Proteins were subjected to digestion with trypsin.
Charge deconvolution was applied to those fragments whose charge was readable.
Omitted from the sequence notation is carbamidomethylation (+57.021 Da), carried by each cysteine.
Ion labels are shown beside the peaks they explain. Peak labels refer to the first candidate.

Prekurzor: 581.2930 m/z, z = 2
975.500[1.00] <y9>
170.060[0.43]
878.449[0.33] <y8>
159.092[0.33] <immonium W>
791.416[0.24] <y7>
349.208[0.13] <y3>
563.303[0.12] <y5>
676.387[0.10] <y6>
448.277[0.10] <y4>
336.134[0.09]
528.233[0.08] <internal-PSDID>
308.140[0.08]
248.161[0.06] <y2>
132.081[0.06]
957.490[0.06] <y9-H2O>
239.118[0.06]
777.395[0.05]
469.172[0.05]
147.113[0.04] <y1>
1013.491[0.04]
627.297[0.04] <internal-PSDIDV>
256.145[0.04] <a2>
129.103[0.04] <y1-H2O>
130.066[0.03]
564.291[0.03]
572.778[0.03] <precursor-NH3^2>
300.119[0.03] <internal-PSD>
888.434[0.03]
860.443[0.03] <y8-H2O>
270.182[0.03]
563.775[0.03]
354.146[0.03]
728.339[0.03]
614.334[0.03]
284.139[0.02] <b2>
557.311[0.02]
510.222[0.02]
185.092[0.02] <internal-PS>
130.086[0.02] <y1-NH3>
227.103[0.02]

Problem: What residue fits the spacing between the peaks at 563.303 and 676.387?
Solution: Observed 113.084, residue mass 113.084, matched to leucine or isoleucine (L/I).

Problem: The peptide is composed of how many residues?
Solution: The peptide is 10 residues long.

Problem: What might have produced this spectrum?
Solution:
1. WPSDIDVTTK	confident, 99%

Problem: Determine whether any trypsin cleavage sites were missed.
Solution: None were missed.

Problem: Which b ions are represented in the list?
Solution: b2.

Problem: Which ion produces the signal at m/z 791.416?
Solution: m/z 791.416 corresponds to y7, i.e. the last 7 residues (DIDVTTK), charge 1+.

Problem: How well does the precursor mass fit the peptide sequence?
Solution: Calculation gives m/z 581.2930, hence an error of +0.1 ppm.